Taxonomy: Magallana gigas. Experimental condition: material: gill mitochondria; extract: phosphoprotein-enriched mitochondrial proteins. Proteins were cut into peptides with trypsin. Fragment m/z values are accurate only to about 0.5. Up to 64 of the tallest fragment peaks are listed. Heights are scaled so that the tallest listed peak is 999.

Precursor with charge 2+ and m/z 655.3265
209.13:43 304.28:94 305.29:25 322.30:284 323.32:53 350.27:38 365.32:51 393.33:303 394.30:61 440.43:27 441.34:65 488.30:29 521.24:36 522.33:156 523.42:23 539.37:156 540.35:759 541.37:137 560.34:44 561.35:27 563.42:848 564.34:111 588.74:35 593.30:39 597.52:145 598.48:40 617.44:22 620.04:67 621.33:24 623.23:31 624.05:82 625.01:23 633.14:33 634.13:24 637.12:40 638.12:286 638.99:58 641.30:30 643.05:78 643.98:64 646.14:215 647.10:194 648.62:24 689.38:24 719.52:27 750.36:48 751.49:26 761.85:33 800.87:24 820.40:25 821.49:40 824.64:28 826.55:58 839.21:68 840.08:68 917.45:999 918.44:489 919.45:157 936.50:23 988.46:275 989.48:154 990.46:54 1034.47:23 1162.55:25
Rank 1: ALHAPMEWAQR, probability 0.99
Modified residues: none
Theoretical neutral mass: 1308.6397 Da
Precursor mass error: -1.0 ppm
Explained intensity: 51%
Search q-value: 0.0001
Observed mass: 1308.638 Da
Peak identities:
y(4): 560.34
y(5): 689.38
y(6): 820.40
y(7): 917.45
y(8): 988.46
y(9)^2: 563.42
y(10)^2: 620.04
b(3): 322.30
b(4): 393.33
b(6): 621.33
b(7): 750.36
b(8): 936.50
b(3)-18: 304.28
a(4): 365.32
prec-18^2: 646.14
b(4) isotope: 394.30
b(7) isotope: 751.49
y(7) isotope: 918.44